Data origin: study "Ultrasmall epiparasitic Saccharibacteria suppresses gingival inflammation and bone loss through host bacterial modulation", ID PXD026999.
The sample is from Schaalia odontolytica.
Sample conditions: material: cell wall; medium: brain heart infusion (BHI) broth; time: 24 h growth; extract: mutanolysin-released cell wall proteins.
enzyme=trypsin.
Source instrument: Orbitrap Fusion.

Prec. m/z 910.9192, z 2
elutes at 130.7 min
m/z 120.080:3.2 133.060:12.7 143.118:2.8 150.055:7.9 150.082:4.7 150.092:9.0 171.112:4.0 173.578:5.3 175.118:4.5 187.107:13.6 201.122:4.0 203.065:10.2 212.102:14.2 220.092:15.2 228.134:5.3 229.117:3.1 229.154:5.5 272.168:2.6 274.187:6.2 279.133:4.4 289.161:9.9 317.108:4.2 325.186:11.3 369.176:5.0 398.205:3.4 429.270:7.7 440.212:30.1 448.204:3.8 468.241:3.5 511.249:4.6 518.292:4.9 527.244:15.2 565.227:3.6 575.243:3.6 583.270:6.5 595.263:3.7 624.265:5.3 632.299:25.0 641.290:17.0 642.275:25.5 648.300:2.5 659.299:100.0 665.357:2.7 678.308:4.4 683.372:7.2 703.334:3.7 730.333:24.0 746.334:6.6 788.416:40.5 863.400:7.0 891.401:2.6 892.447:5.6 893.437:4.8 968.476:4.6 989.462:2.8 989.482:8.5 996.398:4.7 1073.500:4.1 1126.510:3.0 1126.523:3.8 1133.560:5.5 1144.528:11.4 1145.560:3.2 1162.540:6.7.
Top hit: GLSTGLGDEGGFAPNLDSN
Posterior probability: 90%
Formula: C76H117N21O31 | Matched intensity: 55% | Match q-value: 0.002 | Organism: Schaalia odontolytica | Measured neutral mass: 1819.824 Da | Stretches of unproven order: G1-L2, S3-F12, P14-N15, L16-D17
Assignments: 120.080 is imm(F), 133.060 is y1, 143.118 is a2, 171.112 is b2, 201.122 is int LS, 203.065 is y2-NH3, 212.102 is int PN, 220.092 is y2, 228.134 is int NL, 229.117 is int LD, 317.108 is y3-H2O, 325.186 is int PNL, 398.205 is b5-H2O, 440.212 is int PNLD, 448.204 is y4, 527.244 is int PNLDS, 641.290 is y6-H2O, 642.275 is y6-NH3, 659.299 is y6, 730.333 is y7, 1073.500 is b12-H2O, 1144.528 is b13-H2O, 1162.540 is b13